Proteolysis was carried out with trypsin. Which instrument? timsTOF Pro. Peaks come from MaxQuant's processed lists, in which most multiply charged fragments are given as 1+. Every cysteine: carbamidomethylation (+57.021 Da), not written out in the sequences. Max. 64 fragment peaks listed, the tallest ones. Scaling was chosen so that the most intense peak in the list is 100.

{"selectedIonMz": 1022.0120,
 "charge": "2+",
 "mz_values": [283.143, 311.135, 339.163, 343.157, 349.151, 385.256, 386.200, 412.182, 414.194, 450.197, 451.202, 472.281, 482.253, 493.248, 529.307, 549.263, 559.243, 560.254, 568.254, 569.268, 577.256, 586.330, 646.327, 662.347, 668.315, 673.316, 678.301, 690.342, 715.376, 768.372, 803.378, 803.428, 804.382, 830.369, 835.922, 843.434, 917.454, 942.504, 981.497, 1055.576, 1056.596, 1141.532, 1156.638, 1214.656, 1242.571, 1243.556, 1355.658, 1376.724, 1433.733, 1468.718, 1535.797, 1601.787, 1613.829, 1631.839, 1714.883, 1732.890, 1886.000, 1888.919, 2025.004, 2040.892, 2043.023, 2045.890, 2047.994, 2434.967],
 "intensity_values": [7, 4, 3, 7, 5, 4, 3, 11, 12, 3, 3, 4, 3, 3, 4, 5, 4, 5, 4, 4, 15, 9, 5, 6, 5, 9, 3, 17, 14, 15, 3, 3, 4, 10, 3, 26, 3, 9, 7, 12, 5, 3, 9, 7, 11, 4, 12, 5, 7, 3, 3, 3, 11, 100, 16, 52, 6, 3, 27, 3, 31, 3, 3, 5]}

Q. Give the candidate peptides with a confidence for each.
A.
1) FYTPTGYGTLVQEGGSPIR - 0.99

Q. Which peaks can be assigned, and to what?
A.
1631.839	y16+
1732.890	y17+
2043.023	prec+
843.434	y8+
1714.883	y17-H2O+
715.376	y7+
1055.576	y10+
412.182	b3+
1613.829	y16-H2O+
830.369	b7+
1156.638	y11+
942.504	y9+
586.330	y6+
283.143	a2+
1433.733	y14+
1376.724	y13+
472.281	y4+
311.135	b2+
385.256	y3+
529.307	y5+

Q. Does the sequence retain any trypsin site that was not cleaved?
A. Missed cleavages: none.

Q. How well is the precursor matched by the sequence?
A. Taking 1022.0127 as the calculated m/z, the error equals -0.7 ppm.

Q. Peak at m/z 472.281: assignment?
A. Ion: y4+. m/z: 472.281. Corresponds to the last 4 residues (SPIR), charge 1+.